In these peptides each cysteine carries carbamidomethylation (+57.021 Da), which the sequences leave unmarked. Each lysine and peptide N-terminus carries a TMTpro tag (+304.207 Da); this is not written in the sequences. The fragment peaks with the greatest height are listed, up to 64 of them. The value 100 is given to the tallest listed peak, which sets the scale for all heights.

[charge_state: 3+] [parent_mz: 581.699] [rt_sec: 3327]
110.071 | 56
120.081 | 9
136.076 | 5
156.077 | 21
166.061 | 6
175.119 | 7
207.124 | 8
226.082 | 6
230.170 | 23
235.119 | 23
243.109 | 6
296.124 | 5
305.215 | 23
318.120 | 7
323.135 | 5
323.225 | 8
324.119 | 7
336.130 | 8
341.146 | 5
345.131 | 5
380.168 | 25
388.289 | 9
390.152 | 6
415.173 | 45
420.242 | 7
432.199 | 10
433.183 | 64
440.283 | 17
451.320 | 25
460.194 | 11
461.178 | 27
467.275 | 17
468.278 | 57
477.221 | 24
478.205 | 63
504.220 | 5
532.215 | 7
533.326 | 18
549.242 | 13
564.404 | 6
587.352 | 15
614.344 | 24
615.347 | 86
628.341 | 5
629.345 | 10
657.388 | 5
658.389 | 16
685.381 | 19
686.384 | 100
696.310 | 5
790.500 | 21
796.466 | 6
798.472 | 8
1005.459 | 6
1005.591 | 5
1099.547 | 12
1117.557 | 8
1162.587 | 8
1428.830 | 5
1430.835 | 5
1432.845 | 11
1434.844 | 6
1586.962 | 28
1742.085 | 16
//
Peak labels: {"451.320": "y1 +K", "564.404": "y2 +L", "790.500": "y4 +PE", "420.242": "b1 +D", "305.215": "whole tag"}
Peptide call: DTKPELK - good, 90%
Share of listed intensity explained: 7% | Backbone bonds with an ion: 4 of 6 | Protein match: Microtubule-associated protein 1A (Map1a, Q9QYR6) | Protein positions: 451-457 | Precursor neutral mass: 1742.075 Da

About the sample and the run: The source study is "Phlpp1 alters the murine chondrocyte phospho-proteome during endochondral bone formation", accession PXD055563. Biological source: Mus musculus. Experimental condition: material: chondrocytes; extract: total protein (unenriched); fraction: 07. Proteolytic enzyme: trypsin. The instrument was Orbitrap Fusion Lumos.